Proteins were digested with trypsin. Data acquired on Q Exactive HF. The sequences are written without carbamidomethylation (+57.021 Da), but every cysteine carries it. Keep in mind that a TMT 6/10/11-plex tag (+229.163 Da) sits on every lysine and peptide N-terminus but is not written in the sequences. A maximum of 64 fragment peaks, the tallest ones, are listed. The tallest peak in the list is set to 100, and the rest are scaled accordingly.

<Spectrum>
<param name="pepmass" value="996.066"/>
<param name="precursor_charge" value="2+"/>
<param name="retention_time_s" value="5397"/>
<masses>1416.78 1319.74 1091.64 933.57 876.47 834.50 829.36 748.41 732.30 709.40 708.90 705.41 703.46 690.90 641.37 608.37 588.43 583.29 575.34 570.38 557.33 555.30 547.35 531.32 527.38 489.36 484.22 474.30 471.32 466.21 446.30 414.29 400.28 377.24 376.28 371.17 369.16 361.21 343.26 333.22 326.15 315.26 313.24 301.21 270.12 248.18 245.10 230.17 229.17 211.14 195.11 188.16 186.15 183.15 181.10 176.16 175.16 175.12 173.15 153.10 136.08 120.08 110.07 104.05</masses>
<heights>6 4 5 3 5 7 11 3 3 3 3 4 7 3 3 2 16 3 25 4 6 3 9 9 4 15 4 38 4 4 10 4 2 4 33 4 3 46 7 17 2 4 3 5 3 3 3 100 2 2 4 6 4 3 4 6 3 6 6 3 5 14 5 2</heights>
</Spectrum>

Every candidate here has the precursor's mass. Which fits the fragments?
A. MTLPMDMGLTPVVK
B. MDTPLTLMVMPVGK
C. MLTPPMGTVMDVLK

C, that is, MLTPPMGTVMDVLK. Matched fragment ions of the b and y series: 6 for A, 2 for B and 13 for C.

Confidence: confident
Fragment annotation: Imm-M 104.05 | int(PP) 195.11 | whole tag 230.17 | int(PPM) 326.15 | a1+ 333.22 | b1+ 361.21 | y1+ 376.28 | a2+ 446.30 | b2+ 474.30 | int(PPMGT) 484.22 | y2+ 489.36 | a3+ 547.35 | b3-H2O+ 557.33 | b3+ 575.34 | int(PPMGTV) 583.29 | y3+ 588.43 | y4+ 703.46 | y11++ 708.90 | y11++ isotope 709.40 | y5+ 834.50 | y6+ 933.57 | y8+ 1091.64 | y10+ 1319.74 | y11+ 1416.78